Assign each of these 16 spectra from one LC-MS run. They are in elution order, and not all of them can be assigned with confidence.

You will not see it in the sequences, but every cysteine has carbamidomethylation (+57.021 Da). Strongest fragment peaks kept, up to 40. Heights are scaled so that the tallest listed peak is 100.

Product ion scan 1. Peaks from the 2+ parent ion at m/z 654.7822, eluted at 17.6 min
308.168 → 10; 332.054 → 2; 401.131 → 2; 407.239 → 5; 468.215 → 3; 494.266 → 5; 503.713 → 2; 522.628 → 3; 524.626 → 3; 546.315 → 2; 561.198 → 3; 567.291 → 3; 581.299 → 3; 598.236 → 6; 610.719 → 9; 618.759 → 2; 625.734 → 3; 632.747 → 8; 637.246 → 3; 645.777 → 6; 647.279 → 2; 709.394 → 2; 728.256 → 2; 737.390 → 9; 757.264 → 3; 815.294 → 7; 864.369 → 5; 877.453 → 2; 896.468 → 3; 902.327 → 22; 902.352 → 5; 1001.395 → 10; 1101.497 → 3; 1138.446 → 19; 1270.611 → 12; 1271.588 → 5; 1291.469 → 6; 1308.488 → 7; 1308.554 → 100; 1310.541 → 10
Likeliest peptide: LGHVSSGVSAGGDAG with a potassium ion in place of a proton (+37.956 Da) (unlocalised)
Chance of being right: 90%
Other contenders: -
Ion assignments: y9 (728.256), y10 (815.294), y11 (902.327), y12 (1001.395), y13 (1138.446), y14++ (598.236), b3 (308.168), b4 (407.239), b5 (494.266), b6 (581.299), b8 (737.390), b10-H2O (877.453), a8 (709.394), p-H2O++ (645.777), p (1308.554)

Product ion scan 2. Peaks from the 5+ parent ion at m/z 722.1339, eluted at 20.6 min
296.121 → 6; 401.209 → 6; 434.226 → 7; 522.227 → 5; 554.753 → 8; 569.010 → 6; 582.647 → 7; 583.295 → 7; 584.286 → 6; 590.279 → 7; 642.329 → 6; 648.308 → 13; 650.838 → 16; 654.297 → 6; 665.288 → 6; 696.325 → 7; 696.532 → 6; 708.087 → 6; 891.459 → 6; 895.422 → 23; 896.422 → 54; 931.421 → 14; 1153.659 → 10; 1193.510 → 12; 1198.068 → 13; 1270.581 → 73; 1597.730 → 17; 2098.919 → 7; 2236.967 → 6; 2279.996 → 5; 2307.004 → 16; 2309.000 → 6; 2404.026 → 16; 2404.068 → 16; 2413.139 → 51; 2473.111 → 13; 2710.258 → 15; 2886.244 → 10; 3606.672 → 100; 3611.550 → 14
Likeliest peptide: MPGPEQAAPQADPHAGHHMHHAPPPIPTDHAAER picked at isotope +1
Chance of being right: 35%
Other contenders: MPGPEQ[Deamidated]AAPQADPHAGHHMHHAPPPIPTDHAAER [10%]; MPGPEQAAPQ[Deamidated]ADPHAGHHMHHAPPPIPTDHAAER [10%]
Ion assignments for the leading candidate: y5 (583.295), y8 (896.422), y12++ (650.838), y12+++ (434.226), y22 (2413.139), b12 (1193.510), b19+++ (654.297), b26 (2710.258), y12-NH3++ (642.329), y22-H2O++ (1198.068)

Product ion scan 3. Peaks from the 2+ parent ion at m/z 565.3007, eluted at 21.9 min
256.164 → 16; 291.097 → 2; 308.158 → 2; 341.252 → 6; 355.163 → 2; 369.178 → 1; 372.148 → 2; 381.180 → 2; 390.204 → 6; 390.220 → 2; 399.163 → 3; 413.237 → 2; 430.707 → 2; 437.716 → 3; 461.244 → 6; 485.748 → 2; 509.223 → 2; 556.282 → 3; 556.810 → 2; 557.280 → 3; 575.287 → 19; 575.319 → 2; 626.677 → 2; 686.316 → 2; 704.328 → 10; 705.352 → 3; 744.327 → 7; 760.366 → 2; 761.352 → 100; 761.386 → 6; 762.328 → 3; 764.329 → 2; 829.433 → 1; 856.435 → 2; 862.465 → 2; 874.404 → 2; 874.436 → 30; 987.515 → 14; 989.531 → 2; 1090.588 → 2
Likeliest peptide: AALIGQ[Deamidated]NAASGR
Chance of being right: 60%
Other contenders: AALLGQ[Deamidated]NAASGR [35%]
Leucine and isoleucine cannot be told apart here.
Ion assignments for the leading candidate: y4 (390.204), y5 (461.244), y6 (575.287), y7 (704.328), y8 (761.352), y8++ (381.180), y9 (874.436), y9++ (437.716), y10 (987.515), b3 (256.164), y6-H2O (557.280), y7-H2O (686.316), y8-NH3 (744.327), y10-NH3++ (485.748), internal GQ[Deamidated]NA (372.148), internal LIGQ[Deamidated] (413.237)

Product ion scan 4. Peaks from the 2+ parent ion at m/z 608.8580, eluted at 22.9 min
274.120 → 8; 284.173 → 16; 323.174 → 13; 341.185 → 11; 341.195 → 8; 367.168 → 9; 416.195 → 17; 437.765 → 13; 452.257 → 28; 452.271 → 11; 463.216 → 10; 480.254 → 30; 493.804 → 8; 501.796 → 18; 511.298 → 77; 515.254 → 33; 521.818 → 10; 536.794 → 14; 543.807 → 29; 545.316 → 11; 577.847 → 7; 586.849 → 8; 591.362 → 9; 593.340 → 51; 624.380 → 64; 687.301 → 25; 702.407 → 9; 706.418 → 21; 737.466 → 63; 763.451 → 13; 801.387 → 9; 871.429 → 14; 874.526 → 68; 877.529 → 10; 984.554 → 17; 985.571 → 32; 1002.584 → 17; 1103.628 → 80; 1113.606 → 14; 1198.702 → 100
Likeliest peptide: LTQHLIGLGHK
Chance of being right: 99%
Other contenders: -
Ion assignments: y2 (284.173), y3 (341.195), y5 (511.298), y6 (624.380), y7 (737.466), y8 (874.526), y8++ (437.765), y9 (1002.584), y9++ (501.796), y10 (1103.628), b4 (480.254), b5 (593.340), b6 (706.418), b7 (763.451), y10-NH3++ (543.807)

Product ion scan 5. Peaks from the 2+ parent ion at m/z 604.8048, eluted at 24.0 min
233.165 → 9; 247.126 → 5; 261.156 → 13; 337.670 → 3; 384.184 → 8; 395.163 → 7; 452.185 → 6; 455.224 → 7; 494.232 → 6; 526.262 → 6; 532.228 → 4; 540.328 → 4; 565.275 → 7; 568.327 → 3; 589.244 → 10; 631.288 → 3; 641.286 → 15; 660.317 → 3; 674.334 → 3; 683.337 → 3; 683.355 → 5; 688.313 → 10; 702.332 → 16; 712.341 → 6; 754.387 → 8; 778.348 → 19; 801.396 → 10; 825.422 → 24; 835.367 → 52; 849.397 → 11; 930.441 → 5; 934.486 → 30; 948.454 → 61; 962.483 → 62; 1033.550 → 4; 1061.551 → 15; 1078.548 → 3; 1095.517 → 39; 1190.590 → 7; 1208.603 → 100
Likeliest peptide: IFIGHDAAHVE
Chance of being right: 99%
Other contenders: -
Ion assignments: y2 (247.126), y3 (384.184), y4 (455.224), y5 (526.262), y6 (641.286), y7 (778.348), y8 (835.367), y9 (948.454), y10 (1095.517), b2 (261.156), b5 (568.327), b6 (683.355), b7 (754.387), b8 (825.422), b9 (962.483), b10 (1061.551), y9-H2O (930.441), a2 (233.165), a5 (540.328), a9 (934.486), a10 (1033.550), p (1208.603)

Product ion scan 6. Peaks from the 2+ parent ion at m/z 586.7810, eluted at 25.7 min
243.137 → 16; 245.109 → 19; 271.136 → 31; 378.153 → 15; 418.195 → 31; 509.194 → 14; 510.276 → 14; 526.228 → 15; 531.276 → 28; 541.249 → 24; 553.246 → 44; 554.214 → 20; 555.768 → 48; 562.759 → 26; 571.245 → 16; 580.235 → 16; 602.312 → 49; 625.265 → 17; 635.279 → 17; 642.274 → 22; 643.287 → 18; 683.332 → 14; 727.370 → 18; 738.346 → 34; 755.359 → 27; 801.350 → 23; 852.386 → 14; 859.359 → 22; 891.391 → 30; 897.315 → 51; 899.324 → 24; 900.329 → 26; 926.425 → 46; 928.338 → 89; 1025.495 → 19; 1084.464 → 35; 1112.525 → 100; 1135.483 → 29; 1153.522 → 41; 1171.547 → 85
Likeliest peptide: NDGANVAIGGGVE
Chance of being right: 85%
Other contenders: -
Ion assignments: y5 (418.195), y6 (531.276), y7 (602.312), b6 (571.245), b7 (642.274), b8 (755.359), b11 (926.425), b12 (1025.495), b6-NH3 (554.214), b7-NH3 (625.265), b8-NH3 (738.346), b10-NH3 (852.386), a8 (727.370), internal GGGV (271.136)

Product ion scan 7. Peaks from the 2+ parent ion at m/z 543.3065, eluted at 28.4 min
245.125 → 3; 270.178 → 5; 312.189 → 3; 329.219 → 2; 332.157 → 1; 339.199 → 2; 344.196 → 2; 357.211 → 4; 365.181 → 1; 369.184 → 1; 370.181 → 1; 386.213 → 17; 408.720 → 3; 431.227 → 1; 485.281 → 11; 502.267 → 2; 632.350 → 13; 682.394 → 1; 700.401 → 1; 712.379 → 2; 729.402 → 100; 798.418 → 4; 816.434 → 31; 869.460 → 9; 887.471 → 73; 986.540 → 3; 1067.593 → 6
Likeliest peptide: VVASPFVPNR
Chance of being right: 99%
Other contenders: -
Ion assignments: y3 (386.213), y4 (485.281), y5 (632.350), y6 (729.402), y7 (816.434), y7++ (408.720), y8 (887.471), y9 (986.540), b3 (270.178), b4 (357.211), b7 (700.401), y3-NH3 (369.184), y6-NH3 (712.379), y7-H2O (798.418), y8-H2O (869.460), b4-H2O (339.199), b7-H2O (682.394), a4 (329.219), internal SPF (332.157), internal PFV (344.196), internal SPFV (431.227)

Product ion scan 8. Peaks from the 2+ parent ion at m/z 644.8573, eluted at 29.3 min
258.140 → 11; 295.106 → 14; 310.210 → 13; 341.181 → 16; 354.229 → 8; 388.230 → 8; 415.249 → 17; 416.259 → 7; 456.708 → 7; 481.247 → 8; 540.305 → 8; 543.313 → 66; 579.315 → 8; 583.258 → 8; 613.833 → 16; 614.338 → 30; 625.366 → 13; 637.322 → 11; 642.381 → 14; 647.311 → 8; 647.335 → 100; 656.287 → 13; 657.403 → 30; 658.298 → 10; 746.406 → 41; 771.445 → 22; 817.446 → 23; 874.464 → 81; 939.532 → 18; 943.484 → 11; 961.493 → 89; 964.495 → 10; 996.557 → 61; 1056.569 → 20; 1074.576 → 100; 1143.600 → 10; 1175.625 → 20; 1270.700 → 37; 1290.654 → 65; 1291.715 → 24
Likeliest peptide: LTLSGAVGNQ[Deamidated]SIK
Chance of being right: 50%
Other contenders: LTLSGAVGN[Deamidated]QSIK [45%]
The site of the modification is ambiguous.
Ion assignments for the leading candidate: y6 (647.335), y7 (746.406), y8 (817.446), y9 (874.464), y10 (961.493), y10++ (481.247), y11 (1074.576), y12 (1175.625), b6 (543.313), b7 (642.381), y10-H2O (943.484), y11-H2O (1056.569), y12-H2O++ (579.315), b3-H2O (310.210)

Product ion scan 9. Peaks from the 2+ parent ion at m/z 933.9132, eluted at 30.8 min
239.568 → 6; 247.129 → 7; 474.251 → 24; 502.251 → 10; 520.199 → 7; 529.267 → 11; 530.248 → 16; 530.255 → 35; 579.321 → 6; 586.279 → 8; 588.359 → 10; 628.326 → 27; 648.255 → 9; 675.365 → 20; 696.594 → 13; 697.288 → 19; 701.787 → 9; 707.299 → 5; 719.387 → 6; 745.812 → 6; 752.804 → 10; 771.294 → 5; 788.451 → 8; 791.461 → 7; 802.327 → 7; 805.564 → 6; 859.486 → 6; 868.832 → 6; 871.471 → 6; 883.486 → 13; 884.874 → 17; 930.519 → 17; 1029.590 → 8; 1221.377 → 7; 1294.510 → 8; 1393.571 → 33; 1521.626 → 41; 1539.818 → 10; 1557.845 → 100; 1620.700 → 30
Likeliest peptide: AETDICCTSANAVQVVE
Chance of being right: 80%
Other contenders: -
Ion assignments: y2 (247.129), y4 (474.251), b5 (530.248), b12 (1294.510), b13 (1393.571), b14 (1521.626), b15 (1620.700), a5 (502.251)

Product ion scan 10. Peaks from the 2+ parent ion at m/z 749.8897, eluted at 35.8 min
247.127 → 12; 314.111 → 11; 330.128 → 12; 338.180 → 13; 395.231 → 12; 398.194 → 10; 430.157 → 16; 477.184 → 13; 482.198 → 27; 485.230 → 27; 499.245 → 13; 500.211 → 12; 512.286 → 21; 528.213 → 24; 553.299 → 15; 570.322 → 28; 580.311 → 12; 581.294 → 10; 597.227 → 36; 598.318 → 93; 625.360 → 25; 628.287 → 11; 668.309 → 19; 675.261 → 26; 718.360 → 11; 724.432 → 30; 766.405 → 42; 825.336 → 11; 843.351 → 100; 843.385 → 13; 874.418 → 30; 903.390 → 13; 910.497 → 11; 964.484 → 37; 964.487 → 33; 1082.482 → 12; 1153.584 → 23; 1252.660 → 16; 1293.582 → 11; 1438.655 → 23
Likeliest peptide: AAIGQAIVGQDEVVE
Chance of being right: 80%
Other contenders: -
Ion assignments: y2 (247.127), y8 (874.418), b6 (512.286), b7 (625.360), b8 (724.432), b12 (1153.584), b13 (1252.660)

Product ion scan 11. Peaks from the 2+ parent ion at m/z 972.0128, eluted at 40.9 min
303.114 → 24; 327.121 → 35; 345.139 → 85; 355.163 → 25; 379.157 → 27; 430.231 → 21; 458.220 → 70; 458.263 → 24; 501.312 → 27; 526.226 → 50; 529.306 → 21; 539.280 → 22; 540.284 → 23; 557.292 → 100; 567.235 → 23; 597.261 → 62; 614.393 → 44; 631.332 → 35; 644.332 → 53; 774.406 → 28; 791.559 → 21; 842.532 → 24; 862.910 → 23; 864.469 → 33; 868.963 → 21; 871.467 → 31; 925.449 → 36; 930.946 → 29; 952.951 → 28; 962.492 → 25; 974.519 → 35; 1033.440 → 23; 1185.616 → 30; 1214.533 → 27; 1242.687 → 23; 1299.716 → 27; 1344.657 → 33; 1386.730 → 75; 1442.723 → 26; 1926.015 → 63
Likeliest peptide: NTQ[Deamidated]IVSGADGSAQVLNIVR
Chance of being right: 80%
Other contenders: N[Deamidated]TQIVSGADGSAQVLNIVR [10%]
The site of the modification is ambiguous.
Ion assignments for the leading candidate: y4 (501.312), y5 (614.393), y12 (1242.687), y13 (1299.716), y14 (1386.730), y17++ (864.469), b3 (345.139), b4 (458.220), b5 (557.292), b6 (644.332), b15 (1442.723), b5-H2O (539.280), a4 (430.231)

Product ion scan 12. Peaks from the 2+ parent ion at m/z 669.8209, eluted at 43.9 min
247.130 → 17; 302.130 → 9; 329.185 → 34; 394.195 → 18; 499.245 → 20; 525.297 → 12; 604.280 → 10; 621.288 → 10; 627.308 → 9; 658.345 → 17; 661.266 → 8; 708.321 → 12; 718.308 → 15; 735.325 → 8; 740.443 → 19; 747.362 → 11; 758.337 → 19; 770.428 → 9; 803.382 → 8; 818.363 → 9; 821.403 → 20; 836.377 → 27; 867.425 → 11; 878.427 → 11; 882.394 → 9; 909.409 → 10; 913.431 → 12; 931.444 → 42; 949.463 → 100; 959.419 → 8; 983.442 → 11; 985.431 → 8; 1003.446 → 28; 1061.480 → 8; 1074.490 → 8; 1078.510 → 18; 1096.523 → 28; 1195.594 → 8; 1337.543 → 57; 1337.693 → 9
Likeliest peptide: DIAQAAGMSTGAVF
Chance of being right: 80%
Other contenders: -
Ion assignments: b5 (499.245), b7 (627.308), b8 (758.337), b11 (1003.446), b12 (1074.490), b11-H2O (985.431)

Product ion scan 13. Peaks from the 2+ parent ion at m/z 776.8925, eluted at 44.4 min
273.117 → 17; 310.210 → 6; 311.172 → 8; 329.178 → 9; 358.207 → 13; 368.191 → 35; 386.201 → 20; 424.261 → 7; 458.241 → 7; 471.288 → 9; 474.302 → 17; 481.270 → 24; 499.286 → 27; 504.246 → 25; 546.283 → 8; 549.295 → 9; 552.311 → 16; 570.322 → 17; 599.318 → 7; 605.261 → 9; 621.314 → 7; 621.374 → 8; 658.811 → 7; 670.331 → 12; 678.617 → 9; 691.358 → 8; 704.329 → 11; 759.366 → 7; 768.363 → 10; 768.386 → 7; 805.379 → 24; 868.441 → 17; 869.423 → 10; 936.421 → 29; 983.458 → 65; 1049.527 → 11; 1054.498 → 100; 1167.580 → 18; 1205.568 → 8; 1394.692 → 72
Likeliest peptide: GNTLLADCSFVSLR
Chance of being right: 99%
Other contenders: -
Ion assignments: y4 (474.302), y5 (621.374), y7 (868.441), y8 (983.458), y9 (1054.498), y10 (1167.580), y12++ (691.358), b3 (273.117), b4 (386.201), b5 (499.286), b6 (570.322), y3-NH3 (358.207), b4-H2O (368.191), b5-H2O (481.270), b6-H2O (552.311), a5 (471.288), p-NH3++ (768.386), internal NTL-H2O (311.172), internal NTL (329.178)

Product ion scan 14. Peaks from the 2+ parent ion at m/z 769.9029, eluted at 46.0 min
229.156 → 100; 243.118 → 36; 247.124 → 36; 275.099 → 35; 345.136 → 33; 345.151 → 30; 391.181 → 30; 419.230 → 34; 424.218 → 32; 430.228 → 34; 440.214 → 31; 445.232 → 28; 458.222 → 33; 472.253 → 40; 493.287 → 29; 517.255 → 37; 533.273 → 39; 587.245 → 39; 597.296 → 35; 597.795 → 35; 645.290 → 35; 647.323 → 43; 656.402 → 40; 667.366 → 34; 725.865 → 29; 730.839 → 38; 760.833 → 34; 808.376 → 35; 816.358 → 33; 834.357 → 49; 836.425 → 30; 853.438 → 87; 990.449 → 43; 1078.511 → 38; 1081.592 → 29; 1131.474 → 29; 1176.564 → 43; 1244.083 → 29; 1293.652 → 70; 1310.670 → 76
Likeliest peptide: TLDGAPVDGGQVTVPL
Chance of being right: 60%
Other contenders: -
Ion assignments: y2 (229.156), y6 (656.402), y11 (1081.592), b5 (458.222), b14 (1310.670), b5-H2O (440.214), b9-H2O (808.376), b14-NH3 (1293.652)

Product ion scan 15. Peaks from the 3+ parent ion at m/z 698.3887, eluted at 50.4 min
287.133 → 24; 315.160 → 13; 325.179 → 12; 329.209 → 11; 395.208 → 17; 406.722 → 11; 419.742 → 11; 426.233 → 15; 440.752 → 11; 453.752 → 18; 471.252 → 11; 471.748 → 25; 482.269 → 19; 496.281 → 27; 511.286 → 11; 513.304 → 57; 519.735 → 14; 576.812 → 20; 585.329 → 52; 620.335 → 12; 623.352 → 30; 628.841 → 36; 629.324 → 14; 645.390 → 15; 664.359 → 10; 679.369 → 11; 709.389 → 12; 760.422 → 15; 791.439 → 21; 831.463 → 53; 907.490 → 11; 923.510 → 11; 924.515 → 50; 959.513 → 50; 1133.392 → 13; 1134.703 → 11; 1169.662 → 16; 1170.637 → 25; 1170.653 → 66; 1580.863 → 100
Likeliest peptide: LTNALPNISPLQADGLQSLK
Chance of being right: 90%
Other contenders: -
Ion assignments: y6 (645.390), y7 (760.422), y8 (831.463), y9 (959.513), y11 (1169.662), y11++ (585.329), y12++ (628.841), y15 (1580.863), b5 (513.304), b9 (924.515), y9-H2O++ (471.252), y9-NH3++ (471.748), y11-NH3++ (576.812), y12-NH3++ (620.335), b5-NH3 (496.281), b9-NH3 (907.490), internal TNA (287.133), internal SPLQ (426.233)

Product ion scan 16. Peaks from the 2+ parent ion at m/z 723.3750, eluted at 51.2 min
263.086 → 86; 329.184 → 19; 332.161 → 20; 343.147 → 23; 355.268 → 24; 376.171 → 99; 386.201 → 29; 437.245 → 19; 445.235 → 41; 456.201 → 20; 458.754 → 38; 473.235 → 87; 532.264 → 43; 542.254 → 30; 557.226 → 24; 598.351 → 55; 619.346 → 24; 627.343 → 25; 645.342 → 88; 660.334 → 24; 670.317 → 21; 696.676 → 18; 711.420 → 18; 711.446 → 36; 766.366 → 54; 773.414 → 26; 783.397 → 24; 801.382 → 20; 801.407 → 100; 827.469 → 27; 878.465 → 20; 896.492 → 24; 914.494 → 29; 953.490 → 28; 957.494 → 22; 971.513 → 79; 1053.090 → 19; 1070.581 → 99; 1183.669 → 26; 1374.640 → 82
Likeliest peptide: SSGQISQIIGVIDE
Chance of being right: 90%
Other contenders: -
Ion assignments: y2 (263.086), y3 (376.171), y5 (532.264), y6 (645.342), b5 (473.235), b8 (801.407), b9 (914.494), b10 (971.513), b11 (1070.581), b12 (1183.669), y6-H2O (627.343), b5-NH3 (456.201), b6-H2O (542.254), b7-H2O (670.317), b8-H2O (783.397), b9-H2O (896.492), b10-H2O (953.490), a8 (773.414), internal QIS (329.184), internal SGQI (386.201)

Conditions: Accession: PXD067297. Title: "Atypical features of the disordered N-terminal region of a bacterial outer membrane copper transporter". Source organism: Caulobacter vibrioides NA1000. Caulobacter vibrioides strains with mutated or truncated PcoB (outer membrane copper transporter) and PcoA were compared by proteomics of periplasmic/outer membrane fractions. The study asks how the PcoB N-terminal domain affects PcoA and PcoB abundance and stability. Experimental condition: strain: NA1000; medium: PYE. Proteins were subjected to digestion with trypsin. Acquired on timsTOF Pro.